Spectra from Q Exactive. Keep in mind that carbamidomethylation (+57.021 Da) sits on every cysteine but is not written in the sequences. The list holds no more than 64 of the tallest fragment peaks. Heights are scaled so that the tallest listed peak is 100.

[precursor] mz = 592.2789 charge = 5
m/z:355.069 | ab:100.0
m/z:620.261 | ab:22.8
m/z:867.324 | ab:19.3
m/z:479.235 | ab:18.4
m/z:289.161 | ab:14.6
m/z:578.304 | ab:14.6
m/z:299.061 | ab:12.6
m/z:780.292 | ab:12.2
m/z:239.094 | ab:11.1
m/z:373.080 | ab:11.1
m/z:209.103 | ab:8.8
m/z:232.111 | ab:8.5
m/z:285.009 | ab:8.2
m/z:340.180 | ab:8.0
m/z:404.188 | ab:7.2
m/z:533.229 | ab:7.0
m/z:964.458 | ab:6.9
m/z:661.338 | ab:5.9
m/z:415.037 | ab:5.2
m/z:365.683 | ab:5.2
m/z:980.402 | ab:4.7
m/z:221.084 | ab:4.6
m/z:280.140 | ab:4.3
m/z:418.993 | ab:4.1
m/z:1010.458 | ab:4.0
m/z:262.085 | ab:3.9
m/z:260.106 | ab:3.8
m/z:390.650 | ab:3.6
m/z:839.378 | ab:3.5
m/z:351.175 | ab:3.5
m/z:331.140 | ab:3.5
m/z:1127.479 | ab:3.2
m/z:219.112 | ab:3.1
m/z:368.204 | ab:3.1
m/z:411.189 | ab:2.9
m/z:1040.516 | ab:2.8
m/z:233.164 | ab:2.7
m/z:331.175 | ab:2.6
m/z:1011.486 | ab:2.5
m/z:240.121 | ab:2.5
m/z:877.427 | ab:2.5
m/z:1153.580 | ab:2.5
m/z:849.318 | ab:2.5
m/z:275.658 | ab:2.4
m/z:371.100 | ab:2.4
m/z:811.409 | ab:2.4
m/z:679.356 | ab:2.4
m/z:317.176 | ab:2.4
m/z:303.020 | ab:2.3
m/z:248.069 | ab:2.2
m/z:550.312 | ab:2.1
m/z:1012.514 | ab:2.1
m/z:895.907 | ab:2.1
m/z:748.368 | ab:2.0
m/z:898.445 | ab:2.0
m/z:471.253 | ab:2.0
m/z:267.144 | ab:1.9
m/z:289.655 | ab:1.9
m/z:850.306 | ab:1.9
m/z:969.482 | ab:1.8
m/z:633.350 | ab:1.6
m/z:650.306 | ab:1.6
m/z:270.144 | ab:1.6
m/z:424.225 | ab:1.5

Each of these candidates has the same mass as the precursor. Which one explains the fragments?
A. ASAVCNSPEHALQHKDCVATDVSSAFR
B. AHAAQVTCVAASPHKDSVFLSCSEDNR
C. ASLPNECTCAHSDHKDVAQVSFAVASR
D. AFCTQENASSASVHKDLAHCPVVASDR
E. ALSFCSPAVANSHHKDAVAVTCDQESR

B

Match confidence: firm
Ions assigned:
m/z 209.103: b2
m/z 232.111: internal CV-CO
m/z 240.121: b5²⁺
m/z 248.069: internal SC
m/z 260.106: internal CV
m/z 262.085: internal TC
m/z 280.140: b3
m/z 289.161: y2
m/z 289.655: b6²⁺
m/z 331.140: internal CVA
m/z 331.175: b7-H2O²⁺
m/z 340.180: b7²⁺
m/z 351.175: b4
m/z 390.650: y6²⁺
m/z 404.188: y3
m/z 411.189: b8-H2O²⁺
m/z 479.235: b5
m/z 533.229: y4
m/z 550.312: a6
m/z 578.304: b6
m/z 620.261: y5
m/z 661.338: b7-H2O
m/z 679.356: b7
m/z 780.292: y6
m/z 839.378: b8
m/z 849.318: y7-H2O
m/z 867.324: y7
m/z 895.907: y15²⁺
m/z 980.402: y8
m/z 1010.458: y18²⁺
m/z 1127.479: y9